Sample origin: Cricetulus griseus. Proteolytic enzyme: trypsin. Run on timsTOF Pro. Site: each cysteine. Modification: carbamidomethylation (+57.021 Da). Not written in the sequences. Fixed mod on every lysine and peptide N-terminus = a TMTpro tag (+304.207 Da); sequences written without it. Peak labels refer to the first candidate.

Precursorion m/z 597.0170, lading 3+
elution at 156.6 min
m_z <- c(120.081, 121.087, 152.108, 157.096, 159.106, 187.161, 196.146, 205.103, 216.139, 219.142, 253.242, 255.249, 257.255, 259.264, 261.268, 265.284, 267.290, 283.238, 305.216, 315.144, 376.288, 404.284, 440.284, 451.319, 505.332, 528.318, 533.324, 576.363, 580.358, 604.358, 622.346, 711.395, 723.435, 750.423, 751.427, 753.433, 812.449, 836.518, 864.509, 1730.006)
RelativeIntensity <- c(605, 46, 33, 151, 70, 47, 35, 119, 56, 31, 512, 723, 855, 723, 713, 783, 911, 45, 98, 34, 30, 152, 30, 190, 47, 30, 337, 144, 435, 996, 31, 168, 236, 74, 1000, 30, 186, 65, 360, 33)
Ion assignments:
y1	451.319
y2	580.358
y3	711.395
y4	812.449
b1	404.284
b2	533.324
b3	604.358
b4	751.427
b5	864.509
a1	376.288
a2	505.332
a3	576.363
a4	723.435
a5	836.518
imm. F	120.081
Top hit: VEAFLLTMEK
Certainty: 0.99
PTMs: only the fixed ones | Calculated mass: 1788.0352 Da | Explained intensity: 44% | Backbone bonds with an ion: 9 of 9 | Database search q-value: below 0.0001 | Order not shown by the fragments: none